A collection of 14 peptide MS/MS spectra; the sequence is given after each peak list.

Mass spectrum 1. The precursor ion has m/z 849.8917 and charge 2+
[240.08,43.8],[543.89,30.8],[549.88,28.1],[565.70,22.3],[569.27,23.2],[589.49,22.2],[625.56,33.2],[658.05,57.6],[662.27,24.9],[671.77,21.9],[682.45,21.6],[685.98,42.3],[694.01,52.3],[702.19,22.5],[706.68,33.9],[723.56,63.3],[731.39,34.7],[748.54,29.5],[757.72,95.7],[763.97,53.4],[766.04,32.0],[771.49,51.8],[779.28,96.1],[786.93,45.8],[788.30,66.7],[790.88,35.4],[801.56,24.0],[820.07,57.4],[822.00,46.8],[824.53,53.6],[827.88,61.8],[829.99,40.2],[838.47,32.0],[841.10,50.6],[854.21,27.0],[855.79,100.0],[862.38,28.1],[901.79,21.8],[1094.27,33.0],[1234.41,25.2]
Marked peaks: 731.39 [y6]; 788.30 [y7 +G]; 565.70 [y10^2 +NNL]; 240.08 [b2-NH3]; 841.10 [precursor-H2O^2]
Likeliest peptide: QQEAINNLGYC[Carbamidomethyl]SSSK
Reliability: 90%
Modified residues: carbamidomethylation on C11; Formula: C69H111N21O27S; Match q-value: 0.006; Source protein: Amine oxidase (Tery_1366, Q115Z6); Position in protein: 325-339; Measured neutral mass: 1697.769 Da; Order not fixed by the main ion series: Q1-I5, N6-L8, Y10-K15

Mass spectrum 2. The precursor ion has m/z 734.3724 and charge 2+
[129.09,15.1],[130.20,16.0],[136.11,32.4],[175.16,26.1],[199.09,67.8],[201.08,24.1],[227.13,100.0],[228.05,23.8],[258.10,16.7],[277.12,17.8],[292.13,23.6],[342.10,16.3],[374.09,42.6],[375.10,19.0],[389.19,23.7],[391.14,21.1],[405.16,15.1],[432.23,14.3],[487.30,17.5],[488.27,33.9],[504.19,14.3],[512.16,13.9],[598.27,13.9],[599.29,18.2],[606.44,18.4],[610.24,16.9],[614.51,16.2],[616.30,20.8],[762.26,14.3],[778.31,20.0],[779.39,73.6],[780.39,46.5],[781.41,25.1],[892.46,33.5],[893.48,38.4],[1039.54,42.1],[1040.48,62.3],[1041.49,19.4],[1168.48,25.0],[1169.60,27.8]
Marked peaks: 389.19 [y3 +LEK]; 488.27 [y4 +V]; 616.30 [y5 +Q]; 779.39 [y6 +Y]; 892.46 [y7 +L]; 1039.54 [y8 +F]; 1168.48 [y9 +E]; 129.09 [y1-H2O]; 258.10 [y2-H2O]; 598.27 [y5-H2O]; 599.29 [y5-NH3]; 762.26 [y6-NH3]; 175.16 [a2]; 136.11 [Imm-Y]; 780.39 [y6 iso1]
Likeliest peptide: SDPEFLYQVLEK
Reliability: 99%
Modified residues: none; Formula: C68H102N14O22; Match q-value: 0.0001; Source protein: 2-isopropylmalate synthase (leuA, Q112U2); Position in protein: 152-163; Measured neutral mass: 1466.730 Da; Order not fixed by the main ion series: S1-P3, L10-K12

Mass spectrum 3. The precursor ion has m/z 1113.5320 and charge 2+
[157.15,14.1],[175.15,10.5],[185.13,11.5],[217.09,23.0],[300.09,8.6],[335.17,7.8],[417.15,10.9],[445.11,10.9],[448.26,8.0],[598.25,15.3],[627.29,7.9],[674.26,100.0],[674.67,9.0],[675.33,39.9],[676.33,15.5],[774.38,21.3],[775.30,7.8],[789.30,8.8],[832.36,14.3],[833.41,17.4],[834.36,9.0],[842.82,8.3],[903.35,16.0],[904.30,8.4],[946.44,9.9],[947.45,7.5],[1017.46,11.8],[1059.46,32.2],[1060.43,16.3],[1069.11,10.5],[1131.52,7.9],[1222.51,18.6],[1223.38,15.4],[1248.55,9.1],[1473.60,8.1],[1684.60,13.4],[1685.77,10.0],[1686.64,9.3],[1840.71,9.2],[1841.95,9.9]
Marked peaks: 175.15 [y1 +R]; 335.17 [y2 +C[Carbamidomethyl]]; 448.26 [y3 +I]; 674.26 [y5 +PE]; 789.30 [y6 +D]; 903.35 [y7 +N]; 1059.46 [y9 +GV]; 1222.51 [y10 +Y]; 1684.60 [y14]; 842.82 [y14^2]; 185.13 [b2 +AI]; 1069.11 [y18-H2O^2]; 157.15 [a2 or y1-H2O]; 904.30 [y7 iso1]; 1060.43 [y9 iso1]; 1223.38 [y10 iso1]; 1685.77 [y14 iso1]
Likeliest peptide: AIIPFPDSYYGVNDPEIC[Carbamidomethyl]R
Reliability: 99%
Modified residues: carbamidomethylation on C18; Formula: C101H148N24O31S; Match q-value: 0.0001; Source protein: Lysine--tRNA ligase (lysS, Q112I8); Position in protein: 149-167; Measured neutral mass: 2225.049 Da; Order not fixed by the main ion series: A1-I2, I3-F5, P6-Y9, G11-V12, P15-E16

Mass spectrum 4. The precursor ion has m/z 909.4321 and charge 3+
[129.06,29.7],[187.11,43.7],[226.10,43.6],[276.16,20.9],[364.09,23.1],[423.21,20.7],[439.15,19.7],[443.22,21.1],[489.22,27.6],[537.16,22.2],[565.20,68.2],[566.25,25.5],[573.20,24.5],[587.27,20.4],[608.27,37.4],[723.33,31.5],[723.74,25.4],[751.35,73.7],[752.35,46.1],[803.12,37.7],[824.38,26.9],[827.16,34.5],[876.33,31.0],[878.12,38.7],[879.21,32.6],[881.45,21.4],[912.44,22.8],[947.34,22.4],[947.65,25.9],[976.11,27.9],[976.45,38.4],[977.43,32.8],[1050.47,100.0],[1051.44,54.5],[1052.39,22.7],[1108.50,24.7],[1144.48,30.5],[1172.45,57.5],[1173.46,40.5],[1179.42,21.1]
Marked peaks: 276.16 [y2 +EK]; 423.21 [y3 +F]; 537.16 [y4 +N]; 608.27 [y5 +A]; 723.33 [y6 +D]; 824.38 [y7 +T]; 1050.47 [y9 +PE]; 827.16 [y14^2]; 876.33 [y15^2 +P]; 226.10 [b4^2]; 565.20 [b5 +D]; 751.35 [b6 +W]; 976.45 [b8 +PQ]; 489.22 [b8^2]; 1172.45 [b10 +PV]; 587.27 [b10^2]; 129.06 [y1-H2O]; 566.25 [b5 iso1]; 752.35 [b6 iso1]; 1051.44 [y9 iso1]; 1173.46 [b10 iso1]
Likeliest peptide: ALQHDWPQPVFNDKPETDANFEK
Reliability: 99%
Modified residues: none; Formula: C123H176N32O39; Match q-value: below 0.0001; Source protein: L-glutamate gamma-semialdehyde dehydrogenase (Tery_3446, Q10YY5); Position in protein: 324-346; Measured neutral mass: 2725.274 Da; Order not fixed by the main ion series: A1-H4, P7-Q8, F11-K14, P15-E16, E22-K23

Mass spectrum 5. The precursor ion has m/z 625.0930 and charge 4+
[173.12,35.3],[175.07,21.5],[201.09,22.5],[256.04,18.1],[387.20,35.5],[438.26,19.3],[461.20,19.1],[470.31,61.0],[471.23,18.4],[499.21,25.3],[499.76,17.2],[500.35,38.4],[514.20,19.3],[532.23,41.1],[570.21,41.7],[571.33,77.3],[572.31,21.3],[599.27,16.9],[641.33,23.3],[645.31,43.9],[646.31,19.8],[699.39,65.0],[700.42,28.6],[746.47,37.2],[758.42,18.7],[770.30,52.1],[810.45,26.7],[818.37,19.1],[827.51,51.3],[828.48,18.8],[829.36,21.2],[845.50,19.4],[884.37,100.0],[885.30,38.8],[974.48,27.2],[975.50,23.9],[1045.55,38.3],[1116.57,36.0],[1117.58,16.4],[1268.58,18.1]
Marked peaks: 175.07 [y1 +R]; 387.20 [y3 +LV]; 500.35 [y4 +L]; 571.33 [y5 +A]; 699.39 [y6 +Q]; 827.51 [y7 +Q]; 974.48 [y8 +F]; 1045.55 [y9 +A]; 1116.57 [y10 +A]; 570.21 [b5]; 641.33 [b6 +A]; 770.30 [b7 +E]; 884.37 [b8 +N]; 499.21 [b9^2 +I]; 599.27 [b11^2 +EA]; 1268.58 [b12 +A]; 256.04 [y2-H2O]; 810.45 [y7-NH3]; 572.31 [y5 iso1]; 700.42 [y6 iso1]; 828.48 [y7 iso1]; 885.30 [b8 iso1]; 1117.58 [y10 iso1]
Likeliest peptide: IRGDQAENIEAAIAAFQQALLVR
Reliability: 99%
Modified residues: none; Formula: C109H181N33O34; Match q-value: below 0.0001; Source protein: TPR repeat (Tery_2481, Q111Y5); Position in protein: 1224-1246; Measured neutral mass: 2496.343 Da; Order not fixed by the main ion series: I1-Q5, E10-A11, L21-V22

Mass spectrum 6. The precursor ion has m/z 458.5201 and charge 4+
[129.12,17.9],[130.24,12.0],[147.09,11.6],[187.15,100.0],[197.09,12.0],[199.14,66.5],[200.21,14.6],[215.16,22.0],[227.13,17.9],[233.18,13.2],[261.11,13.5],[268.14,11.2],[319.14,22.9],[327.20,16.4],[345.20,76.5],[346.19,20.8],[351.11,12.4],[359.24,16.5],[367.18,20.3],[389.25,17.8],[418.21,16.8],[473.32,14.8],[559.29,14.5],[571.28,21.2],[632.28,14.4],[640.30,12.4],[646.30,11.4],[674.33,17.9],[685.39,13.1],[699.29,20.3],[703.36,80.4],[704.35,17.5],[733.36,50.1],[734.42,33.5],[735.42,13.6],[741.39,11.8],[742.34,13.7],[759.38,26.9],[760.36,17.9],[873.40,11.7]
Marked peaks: 147.09 [y1 +K]; 345.20 [y3 +PT]; 473.32 [y4 +K]; 733.36 [y6 +PY]; 571.28 [y10^2]; 640.30 [y11^2 +H]; 227.13 [b2 +LL]; 129.12 [y1-H2O]; 327.20 [y3-H2O]; 199.14 [a2]; 367.18 [y6^2 or b10^3]
Likeliest peptide: LLINVHHSALPYKPTK
Reliability: 99%
Modified residues: none; Formula: C86H139N23O21; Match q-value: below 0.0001; Source protein: Phosphoribosyl-AMP cyclohydrolase (Tery_2918, Q110I9); Position in protein: 162-177; Measured neutral mass: 1830.051 Da; Order not fixed by the main ion series: I3-V5, H7-L10, P11-Y12, P14-T15

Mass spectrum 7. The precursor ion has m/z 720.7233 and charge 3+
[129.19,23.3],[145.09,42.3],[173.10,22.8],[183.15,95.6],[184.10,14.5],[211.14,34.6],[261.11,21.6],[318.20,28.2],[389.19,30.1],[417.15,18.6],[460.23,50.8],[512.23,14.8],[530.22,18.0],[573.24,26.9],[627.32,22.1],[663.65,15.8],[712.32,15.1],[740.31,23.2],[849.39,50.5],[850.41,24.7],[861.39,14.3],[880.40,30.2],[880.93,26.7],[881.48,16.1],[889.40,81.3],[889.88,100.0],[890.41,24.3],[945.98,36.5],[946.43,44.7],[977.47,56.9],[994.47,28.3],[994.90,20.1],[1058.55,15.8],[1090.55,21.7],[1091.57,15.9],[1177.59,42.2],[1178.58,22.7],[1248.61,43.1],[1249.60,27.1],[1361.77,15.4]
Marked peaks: 261.11 [y2 +NK]; 318.20 [y3 +G]; 389.19 [y4 +A]; 460.23 [y5 +A]; 573.24 [y6 +I]; 849.39 [y8 +EF]; 977.47 [y9 +K]; 1090.55 [y10 +L]; 1177.59 [y11 +S]; 1248.61 [y12 +A]; 417.15 [y12^3]; 1361.77 [y13 +L]; 861.39 [y16^2 +TEE]; 889.88 [y17^2 +G]; 946.43 [y18^2 +I]; 994.47 [y19^2 +P]; 663.65 [y19^3]; 173.10 [b2 +TA]; 880.40 [y17-H2O^2]; 145.09 [a2]; 712.32 [b14-NH3^2 or b14-H2O^2]; 850.41 [y8 iso1]; 1091.57 [y10 iso1]; 1178.58 [y11 iso1]; 1249.60 [y12 iso1]
Likeliest peptide: TAPIGTEELASLKEFIAAGNK
Reliability: 99%
Modified residues: none; Formula: C96H158N24O32; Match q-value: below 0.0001; Source protein: Phycobilisome protein (Tery_0998, Q117E8); Position in protein: 16-36; Measured neutral mass: 2159.148 Da; Order not fixed by the main ion series: T1-A2, T6-E8, E14-F15, N20-K21

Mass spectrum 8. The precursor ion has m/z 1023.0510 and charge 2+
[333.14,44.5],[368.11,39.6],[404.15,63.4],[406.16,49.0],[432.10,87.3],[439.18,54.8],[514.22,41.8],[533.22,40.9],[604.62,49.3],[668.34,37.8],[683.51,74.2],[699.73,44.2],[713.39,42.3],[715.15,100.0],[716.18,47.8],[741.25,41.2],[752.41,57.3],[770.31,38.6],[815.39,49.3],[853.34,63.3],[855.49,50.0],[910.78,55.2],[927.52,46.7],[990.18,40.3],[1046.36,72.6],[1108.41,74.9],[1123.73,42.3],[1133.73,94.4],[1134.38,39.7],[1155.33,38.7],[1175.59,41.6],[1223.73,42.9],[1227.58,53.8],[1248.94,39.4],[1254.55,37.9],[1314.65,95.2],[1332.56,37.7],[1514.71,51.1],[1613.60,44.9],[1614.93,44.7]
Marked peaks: 1227.58 [y13]; 1314.65 [y14 +S]; 1514.71 [y16 +TV]; 333.14 [b3 +M[Oxidation]AN]; 432.10 [b4 +V]; 404.15 [a4]
Likeliest peptide: M[Oxidation]ANVVTVSPGTGTIGVVALDK
Reliability: 90%
Modified residues: oxidation on M1; Formula: C88H153N23O30S; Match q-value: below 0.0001; Source protein: Asparaginase (Tery_0258, Q119T2); Position in protein: 157-177; Measured neutral mass: 2044.087 Da; Order not fixed by the main ion series: M1-N3, T6-V7, P9-K21

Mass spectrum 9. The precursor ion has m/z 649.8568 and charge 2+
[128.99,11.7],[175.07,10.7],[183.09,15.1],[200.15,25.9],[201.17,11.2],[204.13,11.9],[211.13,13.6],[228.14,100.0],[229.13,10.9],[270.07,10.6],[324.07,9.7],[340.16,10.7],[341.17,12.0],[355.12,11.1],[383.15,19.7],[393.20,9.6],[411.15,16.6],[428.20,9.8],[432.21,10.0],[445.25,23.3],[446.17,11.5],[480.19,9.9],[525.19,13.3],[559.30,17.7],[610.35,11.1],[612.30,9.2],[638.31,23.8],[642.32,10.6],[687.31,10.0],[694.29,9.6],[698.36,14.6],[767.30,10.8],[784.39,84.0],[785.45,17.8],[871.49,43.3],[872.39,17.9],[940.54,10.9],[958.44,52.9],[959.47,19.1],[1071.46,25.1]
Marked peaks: 445.25 [y4]; 559.30 [y5 +N]; 687.31 [y6 +Q]; 784.39 [y7 +P]; 871.49 [y8 +S]; 958.44 [y9 +S]; 1071.46 [y10 +L]; 228.14 [b2 +LN]; 341.17 [b3 +L]; 428.20 [b4 +S]; 612.30 [b6 +SP]; 128.99 [y1-H2O]; 211.13 [b2-NH3]; 324.07 [b3-NH3]; 411.15 [b4-NH3]; 200.15 [a2]; 785.45 [y7 iso1]; 872.39 [y8 iso1]; 959.47 [y9 iso1]
Likeliest peptide: LNLSSPQNANLK
Reliability: 99%
Modified residues: none; Formula: C55H95N17O19; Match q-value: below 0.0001; Source protein: Na-Ca exchanger/integrin-beta4 (Tery_0599, Q118N1); Position in protein: 639-650; Measured neutral mass: 1297.699 Da; Order not fixed by the main ion series: L1-N2, A9-K12

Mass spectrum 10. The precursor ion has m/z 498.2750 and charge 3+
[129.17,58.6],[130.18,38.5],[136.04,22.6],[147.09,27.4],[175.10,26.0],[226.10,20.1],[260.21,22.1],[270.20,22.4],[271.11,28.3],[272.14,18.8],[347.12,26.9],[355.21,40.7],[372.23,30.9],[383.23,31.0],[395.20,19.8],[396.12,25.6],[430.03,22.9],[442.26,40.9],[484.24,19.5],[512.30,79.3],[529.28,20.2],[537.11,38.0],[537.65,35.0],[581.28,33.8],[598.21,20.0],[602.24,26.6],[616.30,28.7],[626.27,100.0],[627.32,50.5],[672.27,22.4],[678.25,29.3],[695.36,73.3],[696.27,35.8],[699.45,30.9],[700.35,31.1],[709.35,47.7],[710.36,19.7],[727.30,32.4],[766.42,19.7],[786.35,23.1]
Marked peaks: 147.09 [y1 +K]; 260.21 [y2 +L]; 581.28 [y5 +SSF]; 695.36 [y6 +N]; 766.42 [y7 +A]; 270.20 [b2 +RL]; 136.04 [b2^2]; 383.23 [b3 +L]; 512.30 [b4 +E]; 626.27 [b5 +N]; 727.30 [b6 +T]; 129.17 [a1]; 355.21 [a3]; 484.24 [a4]; 627.32 [b5 iso1]; 696.27 [y6 iso1]
Likeliest peptide: RLLENTANSSFLK
Reliability: 99%
Modified residues: none; Formula: C65H109N19O21; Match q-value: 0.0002; Source protein: L-glutamate gamma-semialdehyde dehydrogenase (Tery_3446, Q10YY5); Position in protein: 429-441; Measured neutral mass: 1491.803 Da; Order not fixed by the main ion series: R1-L2, S9-F11

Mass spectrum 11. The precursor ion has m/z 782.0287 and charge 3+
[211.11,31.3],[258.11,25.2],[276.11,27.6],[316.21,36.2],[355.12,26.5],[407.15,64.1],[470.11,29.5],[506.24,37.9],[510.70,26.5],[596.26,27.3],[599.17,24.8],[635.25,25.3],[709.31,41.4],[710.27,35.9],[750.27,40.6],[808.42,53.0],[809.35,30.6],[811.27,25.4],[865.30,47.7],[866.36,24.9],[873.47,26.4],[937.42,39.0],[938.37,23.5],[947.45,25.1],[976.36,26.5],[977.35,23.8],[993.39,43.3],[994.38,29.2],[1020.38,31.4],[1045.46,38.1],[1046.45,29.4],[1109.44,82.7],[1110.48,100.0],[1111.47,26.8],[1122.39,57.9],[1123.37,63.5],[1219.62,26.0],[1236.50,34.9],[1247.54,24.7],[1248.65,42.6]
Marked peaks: 276.11 [y2 +EK]; 407.15 [y3 +M]; 506.24 [y4 +V]; 635.25 [y5 +E]; 750.27 [y6 +D]; 865.30 [y7 +D]; 993.39 [y8 +Q]; 1122.39 [y9 +E]; 596.26 [b4]; 709.31 [b5 +L]; 355.12 [b5^2]; 808.42 [b6 +V]; 937.42 [b7 +E]; 1109.44 [b9 +TA]; 258.11 [y2-H2O]; 976.36 [y8-NH3]; 510.70 [b8-H2O^2]; 809.35 [b6 iso1]; 866.36 [y7 iso1]; 938.37 [b7 iso1]; 994.38 [y8 iso1]
Likeliest peptide: YREM[Oxidation]LVETAIEQDDEVMEK
Reliability: 99%
Modified residues: oxidation on M4; Formula: C98H158N24O38S2; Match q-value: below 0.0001; Source protein: Elongation factor G 2 (fusA2, Q10W80); Position in protein: 209-227; Measured neutral mass: 2343.064 Da; Order not fixed by the main ion series: Y1-M4, T8-A9, E18-K19

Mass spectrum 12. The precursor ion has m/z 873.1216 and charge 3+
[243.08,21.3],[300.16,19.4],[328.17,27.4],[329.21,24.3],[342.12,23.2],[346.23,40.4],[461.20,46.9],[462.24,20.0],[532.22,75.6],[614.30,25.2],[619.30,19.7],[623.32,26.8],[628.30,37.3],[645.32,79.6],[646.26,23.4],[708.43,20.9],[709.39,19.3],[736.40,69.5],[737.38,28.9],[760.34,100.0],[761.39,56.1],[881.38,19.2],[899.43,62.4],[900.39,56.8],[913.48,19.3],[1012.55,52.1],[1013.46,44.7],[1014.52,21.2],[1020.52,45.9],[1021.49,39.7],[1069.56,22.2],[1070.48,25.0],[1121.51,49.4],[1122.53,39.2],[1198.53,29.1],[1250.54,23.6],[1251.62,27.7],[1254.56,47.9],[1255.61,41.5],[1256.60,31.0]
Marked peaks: 346.23 [y3 +QAK]; 461.20 [y4 +D]; 532.22 [y5 +A]; 645.32 [y6 +L]; 760.34 [y7 +D]; 1020.52 [y9 +FL]; 1121.51 [y10 +T]; 1250.54 [y11 +E]; 623.32 [b6]; 736.40 [b7 +L]; 899.43 [b8 +Y]; 1012.55 [b9 +L]; 1069.56 [b10 +G]; 1254.56 [b12 +QG]; 328.17 [y3-H2O]; 881.38 [b8-H2O]; 708.43 [a7]; 619.30 [b12-NH3^2 or b12-H2O^2]; 628.30 [b12^2 or y6-NH3]; 1070.48 [b20-NH3^2 or b20-H2O^2]; 462.24 [y4 iso1]; 646.26 [y6 iso1]; 737.38 [b7 iso1]; 761.39 [y7 iso1]; 1122.53 [y10 iso1]; 1255.61 [b12 iso1]
Likeliest peptide: VGSIEHLYLGQGLETFLDLADQAK
Reliability: 99%
Modified residues: none; Formula: C118H185N29O38; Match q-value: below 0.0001; Source protein: Chaperone protein ClpB (clpB, Q10YU4); Position in protein: 76-99; Measured neutral mass: 2616.343 Da; Order not fixed by the main ion series: V1-H6, Q11-G12, F16-L17, Q22-K24

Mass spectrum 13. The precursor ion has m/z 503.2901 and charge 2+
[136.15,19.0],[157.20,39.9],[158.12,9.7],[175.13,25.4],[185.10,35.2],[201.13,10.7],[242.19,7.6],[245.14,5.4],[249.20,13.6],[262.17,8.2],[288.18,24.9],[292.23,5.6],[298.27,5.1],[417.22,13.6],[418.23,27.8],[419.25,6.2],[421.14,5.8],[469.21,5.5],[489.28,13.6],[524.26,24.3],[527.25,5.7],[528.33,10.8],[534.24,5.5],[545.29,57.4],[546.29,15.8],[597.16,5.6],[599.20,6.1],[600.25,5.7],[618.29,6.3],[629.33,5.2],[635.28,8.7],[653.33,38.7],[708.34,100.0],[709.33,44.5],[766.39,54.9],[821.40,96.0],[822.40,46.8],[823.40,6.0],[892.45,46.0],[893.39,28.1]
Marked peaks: 175.13 [y1 +R]; 288.18 [y2 +L]; 417.22 [y3 +E]; 545.29 [y4 +Q]; 708.34 [y5 +Y]; 821.40 [y6 +L]; 892.45 [y7 +A]; 185.10 [b2 +LA]; 298.27 [b3 +L]; 527.25 [y4-H2O]; 528.33 [y4-NH3]; 157.20 [a2]; 136.15 [Imm-Y]; 546.29 [y4 iso1]; 709.33 [y5 iso1]; 822.40 [y6 iso1]; 893.39 [y7 iso1]
Likeliest peptide: LALYQELR
Reliability: 99%
Modified residues: none; Formula: C46H76N12O13; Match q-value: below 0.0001; Source protein: Putative iron-sulfur cluster-binding protein (Tery_0844, Q117S0); Position in protein: 172-179; Measured neutral mass: 1004.566 Da; Order not fixed by the main ion series: none

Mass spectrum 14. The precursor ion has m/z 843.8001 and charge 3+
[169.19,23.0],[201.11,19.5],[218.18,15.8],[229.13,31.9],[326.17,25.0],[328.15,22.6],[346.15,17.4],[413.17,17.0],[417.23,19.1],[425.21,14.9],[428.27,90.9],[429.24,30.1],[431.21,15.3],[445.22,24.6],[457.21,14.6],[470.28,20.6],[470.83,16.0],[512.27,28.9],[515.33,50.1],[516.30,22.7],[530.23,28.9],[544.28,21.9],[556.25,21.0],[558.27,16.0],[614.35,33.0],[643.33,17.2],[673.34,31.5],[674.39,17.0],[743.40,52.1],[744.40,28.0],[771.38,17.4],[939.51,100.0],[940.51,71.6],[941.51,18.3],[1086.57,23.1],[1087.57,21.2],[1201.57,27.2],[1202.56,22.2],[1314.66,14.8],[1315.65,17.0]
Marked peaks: 218.18 [y2 +AK]; 428.27 [y4 +PL]; 515.33 [y5 +S]; 614.35 [y6 +V]; 743.40 [y7 +E]; 939.51 [y9 +PV]; 470.28 [y9^2]; 1086.57 [y10 +F]; 544.28 [y10^2]; 1201.57 [y11 +D]; 1314.66 [y12 +I]; 229.13 [b2 +VE]; 417.23 [b4 +ST]; 530.23 [b5 +L]; 643.33 [b6 +I]; 771.38 [b7 +Q]; 512.27 [b5-H2O]; 201.11 [a2 or y2-NH3]; 429.24 [y4 iso1]; 516.30 [y5 iso1]; 744.40 [y7 iso1]; 940.51 [y9 iso1]; 1202.56 [y11 iso1]
Likeliest peptide: VESTLIQPTFVIDFPVEVSPLAK
Reliability: 99%
Modified residues: none; Formula: C119H189N25O35; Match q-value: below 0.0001; Source protein: Lysine--tRNA ligase (lysS, Q112I8); Position in protein: 395-417; Measured neutral mass: 2528.378 Da; Order not fixed by the main ion series: V1-E2, S3-T4, P8-V11, P15-V16, P20-L21, A22-K23

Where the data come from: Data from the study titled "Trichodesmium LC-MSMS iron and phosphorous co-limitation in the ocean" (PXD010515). The sample comes from Trichodesmium erythraeum IMS101. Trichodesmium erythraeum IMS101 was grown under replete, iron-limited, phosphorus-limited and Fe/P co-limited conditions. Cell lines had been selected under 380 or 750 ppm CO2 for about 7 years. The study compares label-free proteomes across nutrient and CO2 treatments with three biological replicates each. Proteins extracted, embedded in polyacrylamide tube gel, reduced, alkylated, trypsin digested, peptides extracted; label-free LC-MS/MS on Orbitrap Fusion. Recorded for this sample: strain: IMS101. Digestion enzyme: trypsin. Measured on Orbitrap Fusion. Fragment masses are of low resolution, good to about 0.5 m/z.